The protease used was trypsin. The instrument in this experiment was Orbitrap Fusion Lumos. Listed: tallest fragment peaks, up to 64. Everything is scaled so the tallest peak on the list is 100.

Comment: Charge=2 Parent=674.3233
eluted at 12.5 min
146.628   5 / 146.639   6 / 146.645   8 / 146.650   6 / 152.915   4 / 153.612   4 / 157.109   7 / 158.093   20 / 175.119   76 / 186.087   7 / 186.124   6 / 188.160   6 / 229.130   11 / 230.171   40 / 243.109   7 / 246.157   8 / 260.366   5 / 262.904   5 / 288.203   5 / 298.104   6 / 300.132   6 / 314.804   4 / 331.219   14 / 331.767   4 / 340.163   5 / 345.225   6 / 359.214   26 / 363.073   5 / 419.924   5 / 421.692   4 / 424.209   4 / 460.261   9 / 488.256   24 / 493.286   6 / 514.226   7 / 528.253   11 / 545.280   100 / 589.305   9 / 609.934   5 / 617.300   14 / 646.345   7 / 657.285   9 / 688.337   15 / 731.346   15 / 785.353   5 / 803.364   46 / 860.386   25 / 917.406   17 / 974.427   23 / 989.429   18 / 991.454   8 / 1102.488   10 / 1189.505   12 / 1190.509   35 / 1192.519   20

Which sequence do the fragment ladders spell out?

The precursor's neutral mass is 1346.632 Da, given m/z 674.3233 and charge 2+.

y series, C-terminal end first, starting from the mass of water plus a proton (19.018):
y1 175.119: +156.101 = R
y2 246.157: +71.038 = A
y ion 545.280: +299.123 = a gap that this step does not resolve
y ion 731.346: +186.066 = a gap consistent with W, or A + D, or E + G
y ion 989.429: +258.083 = tentatively E + E
End of the y ladder to MH+: 358.21 = E with the terminal +229.16

b ions, from the N-terminus, starting at a proton (1.007):
b1 359.214: +358.207 = E with the terminal +229.16
b2 488.256: +129.042 = E
b3 617.300: +129.044 = E
b4 688.337: +71.037 = A
b5 803.364: +115.027 = D
b6 860.386: +57.022 = G
b7 917.406: +57.020 = G
b8 974.427: +57.021 = G
b9 1102.488: +128.061 = Q
Subtract the last b ion from the whole peptide (MH+, less water): 227.14 = a gap consistent with A + R, or L/I + N, or Q + V

So the match is [TMT6plex]-EEEADGGGQAR, and its mass works out to 1346.627 Da.

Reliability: 0.99
Interpreted peaks: y(1)-H2O 157.11, y(1)-NH3 158.09, y(1) 175.12, GQ internal 186.09, y(2)-NH3 229.13, whole tag 230.17, GGQ internal 243.11, y(2) 246.16, GGGQ internal 300.13, a(1) 331.22, b(1) 359.21, y(9)-H2O 2+ 421.69, a(2) 460.26, b(2) 488.26, y(6)-NH3 528.25, y(6) 545.28, a(3) 589.31, b(3) 617.30, b(4) 688.34, y(8) 731.35, b(5)-H2O 785.35, b(5) 803.36, b(6) 860.39, b(7) 917.41, b(8) 974.43, y(10) 989.43, b(9) 1102.49